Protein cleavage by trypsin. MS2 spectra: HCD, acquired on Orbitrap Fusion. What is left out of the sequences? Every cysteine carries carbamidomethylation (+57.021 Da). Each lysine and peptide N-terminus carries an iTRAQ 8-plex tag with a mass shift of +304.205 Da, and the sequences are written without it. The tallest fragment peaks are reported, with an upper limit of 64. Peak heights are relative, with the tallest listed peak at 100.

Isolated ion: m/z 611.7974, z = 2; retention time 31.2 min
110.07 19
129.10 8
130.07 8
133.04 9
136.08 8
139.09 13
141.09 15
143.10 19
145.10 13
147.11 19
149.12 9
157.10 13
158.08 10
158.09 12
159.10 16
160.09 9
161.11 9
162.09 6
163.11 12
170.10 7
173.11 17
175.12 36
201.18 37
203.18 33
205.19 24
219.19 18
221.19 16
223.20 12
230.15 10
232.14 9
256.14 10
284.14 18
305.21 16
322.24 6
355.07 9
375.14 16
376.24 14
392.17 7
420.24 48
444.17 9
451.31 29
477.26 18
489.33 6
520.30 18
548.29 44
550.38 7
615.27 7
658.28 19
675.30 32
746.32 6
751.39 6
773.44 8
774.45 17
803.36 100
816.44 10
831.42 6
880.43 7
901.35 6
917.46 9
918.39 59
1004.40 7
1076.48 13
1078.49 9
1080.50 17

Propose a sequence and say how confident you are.
DGAPWCGR
Confidence: 0.99
Also possible: -

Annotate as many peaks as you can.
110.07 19 n/a
129.10 8 n/a
130.07 8 n/a
133.04 9 Imm-C(cam)
136.08 8 n/a
139.09 13 n/a
141.09 15 n/a
143.10 19 n/a
145.10 13 n/a
147.11 19 n/a
149.12 9 n/a
157.10 13 n/a
158.08 10 n/a
158.09 12 y_1-NH3
159.10 16 n/a
160.09 9 n/a
161.11 9 n/a
162.09 6 n/a
163.11 12 n/a
170.10 7 n/a
173.11 17 n/a
175.12 36 y_1
201.18 37 n/a
203.18 33 n/a
205.19 24 n/a
219.19 18 n/a
221.19 16 n/a
223.20 12 n/a
230.15 10 n/a
232.14 9 y_2
256.14 10 n/a
284.14 18 n/a
305.21 16 n/a
322.24 6 n/a
355.07 9 n/a
375.14 16 y_3-NH3
376.24 14 n/a
392.17 7 y_3
420.24 48 b_1
444.17 9 PWC internal
451.31 29 n/a
477.26 18 b_2
489.33 6 n/a
520.30 18 a_3
548.29 44 b_3
550.38 7 n/a
615.27 7 n/a
658.28 19 y_5-NH3
675.30 32 y_5
746.32 6 n/a
751.39 6 n/a
773.44 8 n/a
774.45 17 n/a
803.36 100 y_7
816.44 10 n/a
831.42 6 b_5
880.43 7 n/a
901.35 6 n/a
917.46 9 n/a
918.39 59 n/a
1004.40 7 n/a
1076.48 13 n/a
1078.49 9 n/a
1080.50 17 n/a

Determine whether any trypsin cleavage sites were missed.
Zero missed sites.